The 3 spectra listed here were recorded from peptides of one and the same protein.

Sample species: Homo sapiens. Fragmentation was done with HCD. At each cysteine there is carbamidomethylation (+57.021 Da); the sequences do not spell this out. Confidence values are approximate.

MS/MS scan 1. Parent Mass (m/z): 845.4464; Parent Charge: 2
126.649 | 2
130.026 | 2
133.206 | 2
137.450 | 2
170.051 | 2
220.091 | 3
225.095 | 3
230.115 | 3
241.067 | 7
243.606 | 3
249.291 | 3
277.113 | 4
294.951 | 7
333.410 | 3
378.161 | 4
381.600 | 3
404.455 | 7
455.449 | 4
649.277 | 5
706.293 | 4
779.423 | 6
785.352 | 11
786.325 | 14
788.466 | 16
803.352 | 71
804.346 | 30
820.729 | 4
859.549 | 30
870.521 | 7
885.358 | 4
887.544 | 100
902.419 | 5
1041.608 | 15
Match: NPPRPLLVPGPSSTGSN
How sure: near certain
Close rivals: -
Assignments:
220.091 y2 +SN
277.113 y3 +G
378.161 y4 +T
649.277 y7 +PSS
706.293 y8 +G
803.352 y9 +P
902.419 y10 +V
788.466 b7
887.544 b8 +V
1041.608 b10 +PG
779.423 b16++
785.352 y9-H2O
786.325 y9-NH3
870.521 b8-NH3
859.549 a8

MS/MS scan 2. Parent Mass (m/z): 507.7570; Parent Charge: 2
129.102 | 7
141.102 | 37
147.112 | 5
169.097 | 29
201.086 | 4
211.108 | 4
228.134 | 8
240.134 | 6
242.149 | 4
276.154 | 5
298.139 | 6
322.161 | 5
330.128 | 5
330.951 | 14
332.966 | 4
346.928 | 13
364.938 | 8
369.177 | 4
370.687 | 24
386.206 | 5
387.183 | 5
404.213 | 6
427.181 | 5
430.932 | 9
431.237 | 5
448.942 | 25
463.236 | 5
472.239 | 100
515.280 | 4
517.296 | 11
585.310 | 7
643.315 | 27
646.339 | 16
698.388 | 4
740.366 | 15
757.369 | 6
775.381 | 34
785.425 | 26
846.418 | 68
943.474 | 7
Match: APAEELQEK
How sure: near certain
Close rivals: -
Assignments:
147.112 y1 +K
276.154 y2 +E
404.213 y3 +Q
517.296 y4 +L
646.339 y5 +E
775.381 y6 +E
846.418 y7 +A
943.474 y8 +P
472.239 y8++
169.097 b2 +AP
240.134 b3 +A
369.177 b4 +E
129.102 y1-H2O
386.206 y3-H2O
387.183 y3-NH3
757.369 y6-H2O
463.236 y8-H2O++
141.102 a2
201.086 internal AE
242.149 internal LQ
298.139 internal PAE
330.128 internal AEE
427.181 internal PAEE

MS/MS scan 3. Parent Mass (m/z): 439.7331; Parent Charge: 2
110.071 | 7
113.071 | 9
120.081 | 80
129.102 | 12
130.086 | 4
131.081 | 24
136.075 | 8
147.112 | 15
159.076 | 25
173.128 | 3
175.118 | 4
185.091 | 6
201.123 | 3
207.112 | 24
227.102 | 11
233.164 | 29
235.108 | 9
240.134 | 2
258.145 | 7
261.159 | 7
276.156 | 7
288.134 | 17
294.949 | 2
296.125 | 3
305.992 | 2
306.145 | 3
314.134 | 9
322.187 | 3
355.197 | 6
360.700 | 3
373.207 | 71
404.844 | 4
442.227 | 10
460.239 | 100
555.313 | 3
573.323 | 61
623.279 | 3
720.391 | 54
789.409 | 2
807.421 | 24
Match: ASFISPEK
How sure: near certain
Close rivals: -
Assignments:
147.112 y1 +K
276.156 y2 +E
373.207 y3 +P
460.239 y4 +S
573.323 y5 +I
720.391 y6 +F
360.700 y6++
807.421 y7 +S
159.076 b2 +AS
306.145 b3 +F
129.102 y1-H2O
130.086 y1-NH3
258.145 y2-H2O
355.197 y3-H2O
442.227 y4-H2O
555.313 y5-H2O
789.409 y7-H2O
288.134 b3-H2O
131.081 a2
173.128 internal IS-CO
185.091 internal SP
201.123 internal IS
207.112 internal SF-CO
227.102 internal PE
233.164 internal FI-CO
235.108 internal SF
261.159 internal FI
296.125 internal SPE-H2O
314.134 internal SPE
120.081 immonium F

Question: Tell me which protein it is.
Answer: Protein cramped-like (CRAMP1, Q96RY5).

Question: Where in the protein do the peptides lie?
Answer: APAEELQEK (635-643), NPPRPLLVPGPSSTGSN (808-824), ASFISPEK (1167-1174).

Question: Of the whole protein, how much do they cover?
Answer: They cover 34 of 1269 residues (3%).